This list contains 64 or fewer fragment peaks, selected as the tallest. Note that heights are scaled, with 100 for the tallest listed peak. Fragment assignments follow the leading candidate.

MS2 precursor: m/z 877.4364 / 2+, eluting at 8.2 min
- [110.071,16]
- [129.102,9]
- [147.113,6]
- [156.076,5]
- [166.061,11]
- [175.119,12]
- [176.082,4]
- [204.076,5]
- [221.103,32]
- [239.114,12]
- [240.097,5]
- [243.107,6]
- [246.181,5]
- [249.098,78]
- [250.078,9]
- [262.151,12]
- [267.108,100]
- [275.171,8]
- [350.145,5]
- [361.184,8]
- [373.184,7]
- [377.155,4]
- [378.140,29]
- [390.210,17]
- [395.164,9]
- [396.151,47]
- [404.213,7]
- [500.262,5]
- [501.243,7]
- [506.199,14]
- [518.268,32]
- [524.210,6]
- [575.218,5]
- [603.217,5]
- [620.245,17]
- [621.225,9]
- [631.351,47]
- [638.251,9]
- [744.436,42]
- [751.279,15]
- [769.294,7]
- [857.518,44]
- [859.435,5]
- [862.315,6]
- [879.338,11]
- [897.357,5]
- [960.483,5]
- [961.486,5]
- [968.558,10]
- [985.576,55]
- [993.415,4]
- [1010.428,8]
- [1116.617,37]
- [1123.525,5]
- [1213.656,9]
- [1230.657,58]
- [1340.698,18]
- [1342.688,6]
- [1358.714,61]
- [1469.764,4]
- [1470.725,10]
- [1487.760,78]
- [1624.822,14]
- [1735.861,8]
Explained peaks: 110.071 is imm(H), 175.119 is y1, 239.114 is a2, 243.107 is int QN, 249.098 is b2-H2O, 262.151 is y2, 267.108 is b2, 373.184 is y3-NH3, 377.155 is int HEQ-H2O, 378.140 is b3-H2O, 390.210 is y3, 395.164 is int HEQ, 396.151 is b3, 500.262 is y4-H2O, 501.243 is y4-NH3, 506.199 is b4-H2O, 518.268 is y4, 524.210 is b4, 620.245 is b5-H2O, 621.225 is b5-NH3, 631.351 is y5, 638.251 is b5, 744.436 is y6, 751.279 is b6-H2O, 769.294 is b6, 857.518 is y7, 879.338 is b7-H2O, 897.357 is b7, 968.558 is y8-NH3, 985.576 is y8, 993.415 is b8-NH3, 1010.428 is b8, 1116.617 is y9, 1123.525 is b9, 1230.657 is y10, 1340.698 is y11-H2O, 1358.714 is y11, 1469.764 is y12-H2O, 1470.725 is y12-NH3, 1487.760 is y12, 1624.822 is y13
What it could be:
1. EHEQNMQLLLQQSR - 0.99
Modifications: none
Chemical formula: C72H120N24O25S
Error: +0.3 ppm
Matched intensity: 85%
Bond coverage: 13 of 13
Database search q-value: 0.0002
Precursor neutral mass: 1752.858 Da
Order not shown by the fragments: none

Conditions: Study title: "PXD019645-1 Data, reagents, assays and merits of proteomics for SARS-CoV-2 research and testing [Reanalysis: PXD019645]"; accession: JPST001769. Digested with trypsin. The measurements were made on Orbitrap Fusion Lumos.